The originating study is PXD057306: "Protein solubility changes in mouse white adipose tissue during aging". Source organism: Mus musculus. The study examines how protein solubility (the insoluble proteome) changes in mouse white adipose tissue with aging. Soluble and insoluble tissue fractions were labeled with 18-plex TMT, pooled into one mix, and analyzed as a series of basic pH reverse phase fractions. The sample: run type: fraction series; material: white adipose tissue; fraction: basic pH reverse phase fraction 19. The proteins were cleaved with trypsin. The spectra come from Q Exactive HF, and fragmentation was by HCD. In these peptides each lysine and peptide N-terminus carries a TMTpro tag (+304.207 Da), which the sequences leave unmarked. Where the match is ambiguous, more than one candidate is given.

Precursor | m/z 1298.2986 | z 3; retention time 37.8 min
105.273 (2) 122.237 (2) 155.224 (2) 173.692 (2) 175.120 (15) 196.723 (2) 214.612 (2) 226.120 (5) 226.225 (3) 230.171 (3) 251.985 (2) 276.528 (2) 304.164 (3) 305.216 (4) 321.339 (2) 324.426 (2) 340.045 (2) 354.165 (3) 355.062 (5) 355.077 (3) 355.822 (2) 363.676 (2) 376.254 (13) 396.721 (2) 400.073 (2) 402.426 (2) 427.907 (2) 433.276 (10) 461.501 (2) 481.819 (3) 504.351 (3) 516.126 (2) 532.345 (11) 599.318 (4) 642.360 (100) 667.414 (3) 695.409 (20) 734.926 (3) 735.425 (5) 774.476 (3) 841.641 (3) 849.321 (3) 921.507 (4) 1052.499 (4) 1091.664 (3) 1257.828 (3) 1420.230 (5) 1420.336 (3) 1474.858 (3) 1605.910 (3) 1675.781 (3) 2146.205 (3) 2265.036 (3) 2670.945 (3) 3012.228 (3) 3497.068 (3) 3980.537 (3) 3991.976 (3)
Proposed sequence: AGVYPEKDQAENEDGAQENTFSM[Oxidation]DPQLER 0.90
Elemental formula: C152[13C]14H256N40[15N]4O61S; Intensity explained: 62%; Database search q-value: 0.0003; Protein: Dynamin-2 (Dnm2, P39054); Position in protein: 623-651; Residues whose order the peaks leave open: P5-E6, K7-D8, Q9-D24, P25-L27
Annotated peaks:
- 642.360: y5
- 695.409: b4
- 175.120: y1
- 376.254: b1
- 532.345: b3
- 433.276: b2
- 226.120: PQ internal
- 735.425: b8 2+ iso1
- 305.216: tag ion
- 921.507: b6
- 734.926: b8 2+
- 667.414: a4
- 304.164: y2
- 504.351: a3